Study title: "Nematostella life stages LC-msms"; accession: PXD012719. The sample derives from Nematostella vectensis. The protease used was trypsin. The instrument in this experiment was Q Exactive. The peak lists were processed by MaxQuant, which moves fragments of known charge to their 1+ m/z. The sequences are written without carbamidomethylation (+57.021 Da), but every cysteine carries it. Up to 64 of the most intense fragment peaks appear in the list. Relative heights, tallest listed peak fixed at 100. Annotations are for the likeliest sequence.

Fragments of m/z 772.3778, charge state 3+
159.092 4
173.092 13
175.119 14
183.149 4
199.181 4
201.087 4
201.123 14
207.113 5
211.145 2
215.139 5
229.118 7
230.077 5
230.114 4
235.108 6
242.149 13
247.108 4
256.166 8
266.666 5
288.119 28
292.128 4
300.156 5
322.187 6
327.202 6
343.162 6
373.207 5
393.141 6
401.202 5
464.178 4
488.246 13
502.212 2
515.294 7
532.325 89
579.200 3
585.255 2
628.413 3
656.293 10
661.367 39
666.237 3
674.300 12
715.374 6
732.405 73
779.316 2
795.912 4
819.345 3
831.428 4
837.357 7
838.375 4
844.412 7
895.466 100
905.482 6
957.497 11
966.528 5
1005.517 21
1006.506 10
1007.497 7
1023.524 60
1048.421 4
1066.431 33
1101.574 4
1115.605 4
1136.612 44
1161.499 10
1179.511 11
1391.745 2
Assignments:
- b2, 173.092
- y1, 175.119
- internal PI-28, 183.149
- internal AE, 201.087
- internal LS, 201.123
- internal AY-28, 207.113
- internal PI, 211.145
- internal DL, 229.118
- internal ND, 230.077
- internal AY, 235.108
- internal LQ, 242.149
- y4^2+, 266.666
- b3, 288.119
- internal QY, 292.128
- internal ADL, 300.156
- y2, 322.187
- internal NDI, 343.162
- a4, 373.207
- internal YND, 393.141
- b4, 401.202
- internal DAYN, 464.178
- y4-17, 515.294
- y4, 532.325
- b6-18, 585.255
- b7-18, 656.293
- y5, 661.367
- b7, 674.300
- y6-17, 715.374
- y6, 732.405
- b8-18, 819.345
- b8, 837.357
- y7, 895.466
- y8-18, 1005.517
- y8-17, 1006.506
- y8, 1023.524
- b10-18, 1048.421
- b10, 1066.431
- y9, 1136.612
- b11-18, 1161.499
- b11, 1179.511
Rank 1: TADLSDAYNDILQYAEPIFR
Reliability: 0.99
Modified residues: none
Calculated mass: 2314.1117 Da
Precursor mass error: -0.1 ppm
Bonds covered: 14 of 19
Protein match: 4-hydroxy-4-methyl-2-oxoglutarate aldolase (NEMVEDRAFT_v1g131218, A7STJ3)
Residues: 5-24
Neutral mass: 2314.112 Da